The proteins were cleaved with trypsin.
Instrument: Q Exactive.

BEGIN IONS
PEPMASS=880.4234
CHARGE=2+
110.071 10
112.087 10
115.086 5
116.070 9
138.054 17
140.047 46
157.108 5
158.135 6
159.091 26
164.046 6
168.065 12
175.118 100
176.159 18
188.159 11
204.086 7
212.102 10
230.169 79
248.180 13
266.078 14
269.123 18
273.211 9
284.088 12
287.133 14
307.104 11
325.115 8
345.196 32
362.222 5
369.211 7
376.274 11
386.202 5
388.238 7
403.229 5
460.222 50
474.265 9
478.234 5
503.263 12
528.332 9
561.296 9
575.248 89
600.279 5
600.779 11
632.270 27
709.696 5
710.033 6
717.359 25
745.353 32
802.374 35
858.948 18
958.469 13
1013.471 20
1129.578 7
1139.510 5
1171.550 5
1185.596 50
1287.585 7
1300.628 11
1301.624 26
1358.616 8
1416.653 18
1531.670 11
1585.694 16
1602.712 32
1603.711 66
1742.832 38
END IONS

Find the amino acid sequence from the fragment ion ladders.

The precursor ion (m/z 880.4234, charge 2+) has a neutral mass of 1758.832 Da.

The y series is read from the C-terminus and starts from water plus a proton (19.018):
y1 175.118: +156.100 = R
y3 403.229: +228.111 = a gap (could be D + L/I, or E + V, or M + P, in either order)
y4 474.265: +71.036 = A
y5 561.296: +87.031 = S
y? 958.469: +397.173 = an open gap
y? 1185.596: +227.127 = a gap (could be A + R, or L/I + N, or Q + V, in either order)
y? 1300.628: +115.032 = D
How far from the last y ion to MH+? 459.21 = tentatively D + D, after taking off the terminal +229.16

b series, read from the N-terminus, starting from a proton (1.007):
b1 345.196: +344.189 = D with the terminal +229.16
b2 460.222: +115.026 = D
b3 575.248: +115.026 = D
b4 632.270: +57.022 = G
b5 745.353: +113.083 = L/I
b6 802.374: +57.021 = G
b8 1013.471: +211.097 = a gap (could be N + P, in either order)

Given the precursor mass, the b ion at 1013.471 and the y ion at 561.296 break bonds that are 186.08 apart: W

What the steps support is [+229.1629]-DDDGLG<gap 211.097>WSA<gap 228.111>R; they leave the rest open. L = Leu or Ile.

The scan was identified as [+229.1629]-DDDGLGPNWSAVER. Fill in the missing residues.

211.097 Da is PN, whose residues add up to 211.096.
228.111 Da is VE, whose residues add up to 228.111.
Calculated mass 1758.838 Da; observed 1758.832 Da.

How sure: near certain
Peaks accounted for:
imm(R-NH3)	112.087
y1-H2O	157.108
imm(W)	159.091
y1	175.118
int. PN	212.102
whole tag	230.169
int. GPN	269.123
y2-NH3	287.133
b1	345.196
y3-NH3	386.202
y3	403.229
b2	460.222
y4	474.265
y5	561.296
b3	575.248
b4	632.270
a5	717.359
b5	745.353
b6	802.374
y8	958.469
b8	1013.471
y11	1185.596
y12	1300.628